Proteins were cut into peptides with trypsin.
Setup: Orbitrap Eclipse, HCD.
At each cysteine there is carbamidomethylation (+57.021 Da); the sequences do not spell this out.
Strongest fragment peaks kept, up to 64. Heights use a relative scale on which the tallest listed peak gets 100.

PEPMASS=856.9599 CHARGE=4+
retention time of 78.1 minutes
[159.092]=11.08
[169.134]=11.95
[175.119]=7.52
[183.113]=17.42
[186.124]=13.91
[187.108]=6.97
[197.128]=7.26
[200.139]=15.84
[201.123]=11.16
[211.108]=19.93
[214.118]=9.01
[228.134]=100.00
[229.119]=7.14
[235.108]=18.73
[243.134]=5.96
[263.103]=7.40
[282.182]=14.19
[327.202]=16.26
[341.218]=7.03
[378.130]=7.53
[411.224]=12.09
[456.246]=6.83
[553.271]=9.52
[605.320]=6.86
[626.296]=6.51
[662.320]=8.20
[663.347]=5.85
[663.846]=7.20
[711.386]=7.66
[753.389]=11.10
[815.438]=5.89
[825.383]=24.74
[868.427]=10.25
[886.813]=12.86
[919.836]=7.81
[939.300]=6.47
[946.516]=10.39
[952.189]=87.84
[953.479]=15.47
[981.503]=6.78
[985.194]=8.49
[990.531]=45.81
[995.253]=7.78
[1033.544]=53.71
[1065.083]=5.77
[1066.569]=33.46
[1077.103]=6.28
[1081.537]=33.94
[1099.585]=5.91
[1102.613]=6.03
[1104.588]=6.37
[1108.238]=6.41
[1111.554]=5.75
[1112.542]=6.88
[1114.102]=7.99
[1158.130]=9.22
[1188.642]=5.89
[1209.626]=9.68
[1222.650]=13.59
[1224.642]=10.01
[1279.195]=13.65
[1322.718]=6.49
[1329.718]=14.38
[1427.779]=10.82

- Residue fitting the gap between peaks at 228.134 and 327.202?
  The separation is 99.068, consistent with valine (V) at residue mass 99.068.

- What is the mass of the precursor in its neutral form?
  First m/z − 1.00728, then × 4: 3423.810 Da.

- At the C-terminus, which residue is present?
  R, that is, arginine.

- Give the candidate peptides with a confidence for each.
  1) LNVEDPVTLEYITRFIAQLKQKYTQSNGR [secure, 99%]

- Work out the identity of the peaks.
  y1 (175.119); y6 (662.320); y7 (825.383); y8 (953.479); y9 (1081.537); y10 (1209.626); y10^2 (605.320); y11 (1322.718); y19^2 (1158.130); y20^2 (1222.650); y20^3 (815.438); y21^2 (1279.195); y22^2 (1329.718); y22^3 (886.813); y23^3 (919.836); y24^2 (1427.779); y24^3 (952.189); y25^3 (990.531); y26^3 (1033.544); y27^3 (1066.569); y28^3 (1104.588); b2 (228.134); b3 (327.202); b4 (456.246); b2-NH3 (211.108); b19-H2O^2 (1099.585); a2 (200.139); int. PV-CO (169.134); int. VT-H2O (183.113); int. NV-CO (186.124); int. PV (197.128); int. VT (201.123); int. NV (214.118); int. VE (229.119); int. LE (243.134)

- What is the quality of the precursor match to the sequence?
  The m/z should be 856.9610 in theory, so the error is -1.3 ppm.

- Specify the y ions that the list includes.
  y1, y6, y7, y8, y9, y10, y11, y19, y20, y21, y22, y23, y24, y25, y26, y27 and y28.

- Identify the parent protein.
  Proteasome subunit alpha type-7-1 (Prosalpha4, P22769), residues 98 to 126.